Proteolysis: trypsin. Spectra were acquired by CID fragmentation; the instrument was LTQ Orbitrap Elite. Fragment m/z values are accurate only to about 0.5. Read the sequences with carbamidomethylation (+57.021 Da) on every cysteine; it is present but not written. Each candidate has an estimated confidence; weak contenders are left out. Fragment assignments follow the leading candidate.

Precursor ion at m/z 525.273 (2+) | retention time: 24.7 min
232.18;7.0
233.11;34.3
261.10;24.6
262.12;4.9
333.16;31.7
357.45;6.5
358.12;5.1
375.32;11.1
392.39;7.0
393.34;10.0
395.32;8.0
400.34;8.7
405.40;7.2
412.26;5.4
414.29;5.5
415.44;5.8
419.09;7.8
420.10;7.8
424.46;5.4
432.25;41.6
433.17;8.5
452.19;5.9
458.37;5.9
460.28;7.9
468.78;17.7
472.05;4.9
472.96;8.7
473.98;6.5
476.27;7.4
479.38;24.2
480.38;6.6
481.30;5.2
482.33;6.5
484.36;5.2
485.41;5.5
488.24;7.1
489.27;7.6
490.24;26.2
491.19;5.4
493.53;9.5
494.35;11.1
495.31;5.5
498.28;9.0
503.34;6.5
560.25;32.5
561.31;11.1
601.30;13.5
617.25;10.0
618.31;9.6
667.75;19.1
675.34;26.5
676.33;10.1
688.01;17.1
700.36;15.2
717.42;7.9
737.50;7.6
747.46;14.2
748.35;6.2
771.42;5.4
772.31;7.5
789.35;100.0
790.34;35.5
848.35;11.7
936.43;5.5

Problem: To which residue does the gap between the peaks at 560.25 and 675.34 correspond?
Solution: The spacing comes out at 115.09. That corresponds to aspartate (D), residue mass 115.03.

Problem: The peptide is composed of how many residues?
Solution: Residue count: 10.

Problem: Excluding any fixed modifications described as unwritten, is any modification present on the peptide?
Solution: No modification to report.

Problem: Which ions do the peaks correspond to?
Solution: 789.35 is y8+; 432.25 is y4+; 790.34 is y8+ 13C; 233.11 is a2+; 560.25 is y6+; 333.16 is y3+; 675.34 is y7+; 490.24 is b4+; 261.10 is b2+; 468.78 is y9++; 700.36 is b7-NH3+; 601.30 is b6-NH3+; 375.32 is b3+; 561.31 is y6+ 13C; 676.33 is y7+ 13C; 618.31 is b6+; 433.17 is y4+ 13C; 395.32 is y8++; 717.42 is b7+; 772.31 is y8-NH3+; 232.18 is y2+; 503.34 is y5+; 936.43 is y9+; 414.29 is y4-H2O+; 771.42 is y8-H2O+; 491.19 is b4+ 13C; 358.12 is b3-NH3+

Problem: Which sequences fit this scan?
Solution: LFNDGAVTGR (very strong)

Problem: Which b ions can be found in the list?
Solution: b2, b3, b4, b6 and b7.

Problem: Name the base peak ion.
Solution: Ion: y8+. m/z: 789.35. Corresponds to the last 8 residues (NDGAVTGR), charge 1+.

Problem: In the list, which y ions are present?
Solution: y2, y3, y4, y5, y6, y7, y8 and y9.

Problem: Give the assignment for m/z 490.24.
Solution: For m/z 490.24, the assignment is b4+: the first 4 residues (LFND), charge 1+.